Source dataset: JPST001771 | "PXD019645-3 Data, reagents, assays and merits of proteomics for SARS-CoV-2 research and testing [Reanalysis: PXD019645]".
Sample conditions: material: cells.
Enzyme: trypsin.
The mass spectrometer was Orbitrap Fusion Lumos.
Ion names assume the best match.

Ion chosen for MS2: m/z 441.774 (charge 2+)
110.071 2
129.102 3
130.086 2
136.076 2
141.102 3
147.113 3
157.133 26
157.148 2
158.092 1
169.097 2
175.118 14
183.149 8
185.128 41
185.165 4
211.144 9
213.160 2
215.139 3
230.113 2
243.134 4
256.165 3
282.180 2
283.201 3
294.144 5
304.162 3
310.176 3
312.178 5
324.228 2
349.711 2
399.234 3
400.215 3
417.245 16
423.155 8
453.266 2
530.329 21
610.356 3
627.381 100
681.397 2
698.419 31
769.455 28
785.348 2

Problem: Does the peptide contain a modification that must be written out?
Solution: None.

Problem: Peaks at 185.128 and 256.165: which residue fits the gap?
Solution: Observed 71.037, residue mass 71.037, matched to alanine (A).

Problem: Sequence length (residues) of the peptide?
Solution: Peptide length = 8 residues.

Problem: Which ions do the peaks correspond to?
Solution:
141.102 → int(AP-CO)
157.133 → a_2
158.092 → y_1-NH3
169.097 → int(AP)
175.118 → y_1
183.149 → int(PL-CO)
185.128 → b_2
211.144 → int(PL)
215.139 → int(LE-CO)
243.134 → int(LE)
256.165 → b_3
282.180 → int(APL)
304.162 → y_2
324.228 → int(PLL)
349.711 → y_6^2
399.234 → y_3-H2O
400.215 → y_3-NH3
417.245 → y_3
453.266 → int(PLLE)
530.329 → y_4
610.356 → y_5-NH3
627.381 → y_5
681.397 → y_6-NH3
698.419 → y_6
769.455 → y_7

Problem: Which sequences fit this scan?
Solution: LAAPLLER
Reliability: 0.99